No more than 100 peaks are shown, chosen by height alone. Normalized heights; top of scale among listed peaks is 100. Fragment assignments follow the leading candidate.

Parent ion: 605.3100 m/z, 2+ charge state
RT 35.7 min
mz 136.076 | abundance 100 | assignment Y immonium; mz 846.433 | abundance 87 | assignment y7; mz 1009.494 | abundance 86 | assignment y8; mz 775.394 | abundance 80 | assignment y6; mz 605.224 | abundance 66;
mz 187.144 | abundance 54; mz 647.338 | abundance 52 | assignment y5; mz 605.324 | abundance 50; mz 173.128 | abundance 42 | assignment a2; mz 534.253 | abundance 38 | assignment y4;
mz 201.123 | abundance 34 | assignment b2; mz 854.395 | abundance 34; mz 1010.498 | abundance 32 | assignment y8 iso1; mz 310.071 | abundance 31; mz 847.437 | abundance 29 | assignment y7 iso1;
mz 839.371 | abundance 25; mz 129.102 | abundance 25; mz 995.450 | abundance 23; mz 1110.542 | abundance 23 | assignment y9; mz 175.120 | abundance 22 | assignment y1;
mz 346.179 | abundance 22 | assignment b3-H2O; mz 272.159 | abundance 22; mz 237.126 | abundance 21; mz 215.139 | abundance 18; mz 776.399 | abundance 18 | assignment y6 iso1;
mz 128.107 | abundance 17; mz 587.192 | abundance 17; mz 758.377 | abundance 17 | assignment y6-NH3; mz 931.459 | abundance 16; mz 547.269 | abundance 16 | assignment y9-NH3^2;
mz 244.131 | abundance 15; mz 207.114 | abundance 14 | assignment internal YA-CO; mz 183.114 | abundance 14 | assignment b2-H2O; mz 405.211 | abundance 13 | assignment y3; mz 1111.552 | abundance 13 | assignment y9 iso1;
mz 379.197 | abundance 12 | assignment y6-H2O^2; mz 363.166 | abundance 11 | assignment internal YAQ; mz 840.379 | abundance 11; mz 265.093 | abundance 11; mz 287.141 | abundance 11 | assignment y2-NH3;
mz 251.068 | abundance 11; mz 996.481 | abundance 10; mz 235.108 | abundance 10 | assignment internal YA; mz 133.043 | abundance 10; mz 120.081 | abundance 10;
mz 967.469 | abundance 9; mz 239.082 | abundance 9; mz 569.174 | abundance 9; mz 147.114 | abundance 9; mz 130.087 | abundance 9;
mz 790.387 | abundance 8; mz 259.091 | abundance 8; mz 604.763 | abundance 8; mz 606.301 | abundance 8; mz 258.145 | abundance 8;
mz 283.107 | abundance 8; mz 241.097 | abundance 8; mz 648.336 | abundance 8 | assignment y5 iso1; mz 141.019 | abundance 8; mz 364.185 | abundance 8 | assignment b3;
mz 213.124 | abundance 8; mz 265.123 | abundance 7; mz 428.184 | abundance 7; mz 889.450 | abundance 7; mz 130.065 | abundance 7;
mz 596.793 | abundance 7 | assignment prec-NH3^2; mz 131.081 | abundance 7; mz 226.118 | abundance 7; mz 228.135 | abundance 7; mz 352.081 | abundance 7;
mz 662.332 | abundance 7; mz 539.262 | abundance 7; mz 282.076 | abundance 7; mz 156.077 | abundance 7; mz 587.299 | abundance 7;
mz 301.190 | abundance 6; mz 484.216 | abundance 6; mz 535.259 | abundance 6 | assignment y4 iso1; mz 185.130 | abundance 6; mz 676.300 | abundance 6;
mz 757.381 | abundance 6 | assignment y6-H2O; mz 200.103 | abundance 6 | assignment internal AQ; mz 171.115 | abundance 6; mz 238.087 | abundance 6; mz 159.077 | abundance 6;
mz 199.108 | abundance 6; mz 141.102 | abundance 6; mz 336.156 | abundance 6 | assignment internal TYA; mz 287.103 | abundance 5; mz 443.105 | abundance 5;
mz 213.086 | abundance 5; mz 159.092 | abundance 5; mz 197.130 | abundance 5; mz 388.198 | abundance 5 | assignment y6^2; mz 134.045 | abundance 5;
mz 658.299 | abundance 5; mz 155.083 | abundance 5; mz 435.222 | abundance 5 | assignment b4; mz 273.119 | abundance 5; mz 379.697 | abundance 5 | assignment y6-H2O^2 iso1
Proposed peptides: {"VTYAQIETER": 0.99}
Mods: none
Elemental formula: C52H84N14O19
Precursor mass error: +1.4 ppm
Cleavages seen: 8 of 9
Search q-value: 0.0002

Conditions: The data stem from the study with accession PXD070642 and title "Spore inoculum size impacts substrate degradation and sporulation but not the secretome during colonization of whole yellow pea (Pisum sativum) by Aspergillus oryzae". Organisms in this study: Lathyrus oleraceus and Aspergillus oryzae RIB40. Protein digestion was performed with trypsin. Source instrument: Orbitrap Exploris 480.